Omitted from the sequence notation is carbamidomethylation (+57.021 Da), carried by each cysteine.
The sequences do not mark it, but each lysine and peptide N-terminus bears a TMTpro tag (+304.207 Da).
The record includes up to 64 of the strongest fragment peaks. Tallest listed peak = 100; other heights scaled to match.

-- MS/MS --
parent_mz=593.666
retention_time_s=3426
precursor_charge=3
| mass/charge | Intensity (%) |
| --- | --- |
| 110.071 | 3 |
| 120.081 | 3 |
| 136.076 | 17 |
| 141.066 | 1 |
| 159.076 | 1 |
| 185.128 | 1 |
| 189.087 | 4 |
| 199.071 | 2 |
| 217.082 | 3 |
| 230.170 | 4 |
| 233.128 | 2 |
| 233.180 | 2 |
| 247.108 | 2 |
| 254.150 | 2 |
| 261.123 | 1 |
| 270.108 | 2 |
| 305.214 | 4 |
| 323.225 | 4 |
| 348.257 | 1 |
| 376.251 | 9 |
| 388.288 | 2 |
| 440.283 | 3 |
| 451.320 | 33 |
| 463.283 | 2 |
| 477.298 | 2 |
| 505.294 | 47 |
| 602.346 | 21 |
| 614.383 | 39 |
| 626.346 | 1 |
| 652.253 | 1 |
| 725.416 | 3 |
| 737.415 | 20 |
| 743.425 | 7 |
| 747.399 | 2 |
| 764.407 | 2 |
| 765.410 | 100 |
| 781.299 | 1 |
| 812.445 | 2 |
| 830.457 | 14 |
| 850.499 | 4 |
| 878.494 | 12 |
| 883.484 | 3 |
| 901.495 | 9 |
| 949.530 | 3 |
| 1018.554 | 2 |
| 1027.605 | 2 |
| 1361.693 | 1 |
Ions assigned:
  451.320 y1
  614.383 y2
  743.425 y3
  830.457 y4
  901.495 y5
  376.251 b1
  505.294 b2
  602.346 b3
  765.410 b4
  878.494 b5
  949.530 b6
  725.416 y3-H2O
  812.445 y4-H2O
  883.484 y5-H2O
  747.399 b4-H2O
  1018.554 b7-H2O
  348.257 a1
  477.298 a2
  737.415 a4
  850.499 a5
  141.066 internal-AS-H2O
  159.076 internal-AS
  185.128 internal-IA
  189.087 internal-SE-CO
  199.071 internal-SE-H2O
  217.082 internal-SE
  233.128 internal-PY-CO
  261.123 internal-PY
  136.076 imm Y
  305.214 intact tag
Putative peptide: AEPYIASEYK
P(correct): 99%
Next best: none in contention
Modifications: only the fixed ones
Formula: C70[13C]14H129N13[15N]4O24
Theoretical neutral mass: 1777.9747 Da
Share of listed intensity explained: 91%
Protein match: Dedicator of cytokinesis 9 (Dock9, F1LSM8)
Residues whose order the peaks leave open: none

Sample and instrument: Taxon: Rattus norvegicus. The sample: material: hippocampus; time: young adult (8 weeks old at start); tmt mix: ethanol gavage and water gavage rats; fraction: 22. Digested with trypsin. The measurements were made on Q Exactive HF.